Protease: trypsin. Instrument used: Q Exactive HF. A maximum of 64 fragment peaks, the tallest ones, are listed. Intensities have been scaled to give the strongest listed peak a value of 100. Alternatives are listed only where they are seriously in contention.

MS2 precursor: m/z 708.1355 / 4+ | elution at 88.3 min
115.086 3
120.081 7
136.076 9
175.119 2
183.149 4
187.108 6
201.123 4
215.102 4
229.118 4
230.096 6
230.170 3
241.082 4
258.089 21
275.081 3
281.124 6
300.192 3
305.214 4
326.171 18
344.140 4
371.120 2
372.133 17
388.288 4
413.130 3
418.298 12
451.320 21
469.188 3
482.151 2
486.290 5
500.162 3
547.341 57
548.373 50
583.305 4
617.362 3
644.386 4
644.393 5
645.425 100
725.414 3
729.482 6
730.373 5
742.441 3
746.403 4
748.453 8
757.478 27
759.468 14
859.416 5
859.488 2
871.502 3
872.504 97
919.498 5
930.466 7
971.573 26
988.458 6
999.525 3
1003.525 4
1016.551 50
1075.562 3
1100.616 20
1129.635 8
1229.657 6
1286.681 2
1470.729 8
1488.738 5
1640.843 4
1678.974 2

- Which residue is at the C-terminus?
  K (lysine).

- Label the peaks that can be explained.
  m/z 451.320: y1 +K[TMTpro]
m/z 548.373: y2 +P
m/z 645.425: y3 +P
m/z 759.468: y4 +N
m/z 919.498: y5 +C[Carbamidomethyl]
m/z 1016.551: y6 +P
m/z 1129.635: y7 +L
m/z 418.298: b1 +[TMTpro]-I
m/z 547.341: b2 +E
m/z 644.393: b3 +P
m/z 757.478: b4 +I
m/z 872.504: b5 +D
m/z 971.573: b6 +V
m/z 1100.616: b7 +E
m/z 1229.657: b8 +E
m/z 1286.681: b9 +G
m/z 1488.738: b11 +DS
m/z 742.441: y4-NH3
m/z 999.525: y6-NH3
m/z 1470.729: b11-H2O
m/z 729.482: a4
m/z 187.108: DV-CO internal
m/z 201.123: SI internal
m/z 215.102: DV internal
m/z 229.118: ID internal
m/z 230.096: PC[Carbamidomethyl]-CO internal
m/z 258.089: PC[Carbamidomethyl] internal
m/z 275.081: C[Carbamidomethyl]N internal
m/z 300.192: SIV internal
m/z 326.171: PID internal
m/z 372.133: PC[Carbamidomethyl]N internal
m/z 469.188: PC[Carbamidomethyl]NP internal
m/z 305.214: whole tag

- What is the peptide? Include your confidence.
  [TMTpro]-IEPIDVEEGDSIVLPC[Carbamidomethyl]NPPK[TMTpro], confident

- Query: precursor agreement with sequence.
  m/z (calc) = 708.1354; error = +0.1 ppm.

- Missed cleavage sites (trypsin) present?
  None were missed.

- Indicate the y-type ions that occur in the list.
  y1, y2, y3, y4, y5, y6 and y7.